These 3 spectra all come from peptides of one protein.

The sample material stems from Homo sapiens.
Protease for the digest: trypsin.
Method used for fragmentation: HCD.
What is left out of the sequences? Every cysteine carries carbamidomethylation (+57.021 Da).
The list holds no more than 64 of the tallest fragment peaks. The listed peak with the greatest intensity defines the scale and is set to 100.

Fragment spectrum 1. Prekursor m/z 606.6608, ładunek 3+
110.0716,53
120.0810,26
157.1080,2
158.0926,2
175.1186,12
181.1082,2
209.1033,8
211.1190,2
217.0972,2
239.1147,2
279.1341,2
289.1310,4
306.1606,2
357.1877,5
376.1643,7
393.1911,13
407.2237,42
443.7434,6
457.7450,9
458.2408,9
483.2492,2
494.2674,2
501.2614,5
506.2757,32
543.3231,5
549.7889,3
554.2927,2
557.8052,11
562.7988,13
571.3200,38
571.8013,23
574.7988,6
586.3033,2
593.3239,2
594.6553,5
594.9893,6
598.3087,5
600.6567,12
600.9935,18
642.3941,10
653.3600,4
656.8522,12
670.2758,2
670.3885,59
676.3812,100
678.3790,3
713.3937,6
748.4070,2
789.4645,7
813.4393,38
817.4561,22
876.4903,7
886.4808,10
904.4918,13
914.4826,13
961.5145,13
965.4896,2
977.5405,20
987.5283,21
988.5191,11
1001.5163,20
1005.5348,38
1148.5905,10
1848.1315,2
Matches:
1. RAETLVFSTHAVISMR (very strong, 99%)
Marked peaks:
* 110.0716 = Imm-H
* 120.0810 = Imm-F
* 157.1080 = y1-H2O
* 158.0926 = y1-NH3
* 175.1186 = y1
* 181.1082 = internal-HA-CO
* 209.1033 = internal-HA
* 211.1190 = b2-NH3
* 239.1147 = internal-TH
* 289.1310 = y2-NH3
* 306.1606 = y2
* 357.1877 = b3
* 376.1643 = y3-NH3
* 393.1911 = y3
* 407.2237 = y7(2+)
* 443.7434 = b8-H2O(2+)
* 457.7450 = y8(2+)
* 458.2408 = b4
* 494.2674 = b9-H2O(2+)
* 501.2614 = y9(2+)
* 506.2757 = y4
* 543.3231 = a5
* 554.2927 = b5-NH3
* 562.7988 = b10-H2O(2+)
* 571.3200 = b5
* 571.8013 = b10(2+)
* 574.7988 = y10(2+)
* 598.3087 = b11-H2O(2+)
* 600.6567 = prec-H2O(3+)
* 600.9935 = prec-H2O(3+)+i
* 642.3941 = a6
* 653.3600 = b6-NH3
* 656.8522 = b12(2+)
* 670.3885 = b6
* 676.3812 = y6
* 713.3937 = b13(2+)
* 789.4645 = a7
* 813.4393 = y7
* 817.4561 = b7
* 876.4903 = a8
* 886.4808 = b8-H2O
* 904.4918 = b8
* 914.4826 = y8
* 977.5405 = a9
* 987.5283 = b9-H2O
* 988.5191 = b9-NH3
* 1001.5163 = y9
* 1005.5348 = b9
* 1148.5905 = y10

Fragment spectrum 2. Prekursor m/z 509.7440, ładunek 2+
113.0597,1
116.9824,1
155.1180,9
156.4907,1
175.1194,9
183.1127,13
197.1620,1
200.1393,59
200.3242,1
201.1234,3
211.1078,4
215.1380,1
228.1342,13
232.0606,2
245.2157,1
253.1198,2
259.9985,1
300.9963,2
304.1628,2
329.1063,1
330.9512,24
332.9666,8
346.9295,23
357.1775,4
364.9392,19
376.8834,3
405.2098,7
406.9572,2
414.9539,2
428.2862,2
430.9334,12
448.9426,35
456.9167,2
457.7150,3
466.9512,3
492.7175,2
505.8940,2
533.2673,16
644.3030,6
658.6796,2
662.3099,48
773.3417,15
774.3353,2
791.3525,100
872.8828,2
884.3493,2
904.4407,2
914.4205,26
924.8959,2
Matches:
1. NLEEQTER (very strong, 99%)
Marked peaks:
* 175.1194 = y1
* 200.1393 = a2
* 211.1078 = b2-NH3
* 228.1342 = b2
* 304.1628 = y2
* 357.1775 = b3
* 405.2098 = y3
* 533.2673 = y4
* 644.3030 = y5-H2O
* 662.3099 = y5
* 773.3417 = y6-H2O
* 774.3353 = y6-NH3
* 791.3525 = y6
* 904.4407 = y7

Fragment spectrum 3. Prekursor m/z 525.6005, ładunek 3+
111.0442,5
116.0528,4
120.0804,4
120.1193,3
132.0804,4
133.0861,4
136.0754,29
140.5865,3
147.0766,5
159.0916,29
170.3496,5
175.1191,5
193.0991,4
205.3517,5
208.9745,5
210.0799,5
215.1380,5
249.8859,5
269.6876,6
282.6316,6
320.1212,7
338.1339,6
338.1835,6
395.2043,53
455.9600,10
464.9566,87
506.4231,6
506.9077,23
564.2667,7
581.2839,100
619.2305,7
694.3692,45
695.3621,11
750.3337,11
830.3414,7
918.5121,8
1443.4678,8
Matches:
1. SSYITSEILWGYR (very strong, 99%)
Marked peaks:
* 136.0754 = Imm-Y
* 147.0766 = a2
* 159.0916 = Imm-W
* 175.1191 = y1
* 215.1380 = internal-IT
* 282.6316 = y4-NH3(2+)
* 320.1212 = b3-H2O
* 338.1339 = b3
* 338.1835 = y2
* 395.2043 = y3
* 581.2839 = y4
* 694.3692 = y5
* 750.3337 = b7-H2O

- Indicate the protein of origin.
  G protein-activated inward rectifier potassium channel 2 (KCNJ6, P48051).

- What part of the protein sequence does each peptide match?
  RAETLVFSTHAVISMR (199-214), SSYITSEILWGYR (323-335), NLEEQTER (403-410).

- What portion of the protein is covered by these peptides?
  Of the 423 residues in the protein, the peptides cover 37, or 9%.